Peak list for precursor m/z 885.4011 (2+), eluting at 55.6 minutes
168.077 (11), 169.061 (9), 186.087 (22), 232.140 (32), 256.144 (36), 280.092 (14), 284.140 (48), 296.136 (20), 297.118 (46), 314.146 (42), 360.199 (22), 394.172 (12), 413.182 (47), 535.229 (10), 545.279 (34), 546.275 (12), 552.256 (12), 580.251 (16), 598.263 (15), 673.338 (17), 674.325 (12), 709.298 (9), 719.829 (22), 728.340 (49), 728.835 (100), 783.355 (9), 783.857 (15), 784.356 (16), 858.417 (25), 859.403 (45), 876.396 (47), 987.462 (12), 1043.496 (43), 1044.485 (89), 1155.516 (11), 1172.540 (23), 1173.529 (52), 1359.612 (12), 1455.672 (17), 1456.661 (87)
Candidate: QGQPWEGQGQ[+0.9840]QGQQGR
Conf.: 50%
Other possibilities: QGQPWEGQGQQ[+0.9840]GQQGR 30%; QGQPWEGQ[+0.9840]GQQGQQGR 15%
Annotated peaks, taking the likeliest candidate:
168.077 11 b2-H2O
169.061 9 b2-NH3
186.087 22 b2
232.140 32 y2
256.144 36 internal PW-CO
280.092 14 ?
284.140 48 internal PW
296.136 20 b3-H2O
297.118 46 b3-NH3
314.146 42 b3
360.199 22 y3
394.172 12 b4-NH3
413.182 47 internal PWE
535.229 10 ?
545.279 34 y5
546.275 12 ?
552.256 12 ?
580.251 16 b5-NH3
598.263 15 internal PWEGQ
673.338 17 y6
674.325 12 ?
709.298 9 b6-NH3
719.829 22 y13-H2O 2+
728.340 49 ?
728.835 100 y13 2+
783.355 9 ?
783.857 15 y14-H2O 2+
784.356 16 y14-NH3 2+
858.417 25 ?
859.403 45 y8
876.396 47 precursor-H2O 2+
987.462 12 y9
1043.496 43 ?
1044.485 89 y10
1155.516 11 y11-H2O
1172.540 23 ?
1173.529 52 y11
1359.612 12 y12
1455.672 17 ?
1456.661 87 y13

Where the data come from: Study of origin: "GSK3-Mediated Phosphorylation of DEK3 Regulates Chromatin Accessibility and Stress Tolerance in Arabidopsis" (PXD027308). The sample comes from Arabidopsis thaliana. The sample: material: seedling nuclei; time: 10 days old; genotype: DEK3 T313D-GFP (phospho-mimic); treatment: GFP immunoprecipitation; extract: anti-GFP pull-down of cross-linked nuclear extract. enzyme=trypsin. Acquisition details: instrument Q Exactive, fragmentation HCD.